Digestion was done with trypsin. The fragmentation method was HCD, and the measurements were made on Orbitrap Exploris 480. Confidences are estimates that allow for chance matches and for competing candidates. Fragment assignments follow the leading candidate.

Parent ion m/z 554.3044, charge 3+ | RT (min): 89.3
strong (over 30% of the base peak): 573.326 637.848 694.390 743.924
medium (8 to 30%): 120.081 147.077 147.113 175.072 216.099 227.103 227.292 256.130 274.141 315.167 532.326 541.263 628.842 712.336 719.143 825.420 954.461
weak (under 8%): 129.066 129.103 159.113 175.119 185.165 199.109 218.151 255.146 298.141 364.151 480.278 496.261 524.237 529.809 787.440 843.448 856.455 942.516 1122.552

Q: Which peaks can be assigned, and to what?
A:
| m/z | ion |
|---|---|
| 175.119 | y1 |
| 532.326 | y4 |
| 480.278 | y8++ |
| 529.809 | y9++ |
| 573.326 | y10++ |
| 637.848 | y11++ |
| 694.390 | y12++ |
| 743.924 | y13++ |
| 787.440 | y14++ |
| 175.072 | b2 |
| 274.141 | b3 |
| 255.146 | y2-NH3 |
| 843.448 | y7-NH3 |
| 942.516 | y8-NH3 |
| 628.842 | y11-H2O++ |
| 256.130 | b3-H2O |
| 147.077 | a2 |
| 120.081 | imm F |

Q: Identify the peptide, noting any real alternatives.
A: SSVLESVVGRDFLPR (99%)

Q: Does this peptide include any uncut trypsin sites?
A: 1, located after R10.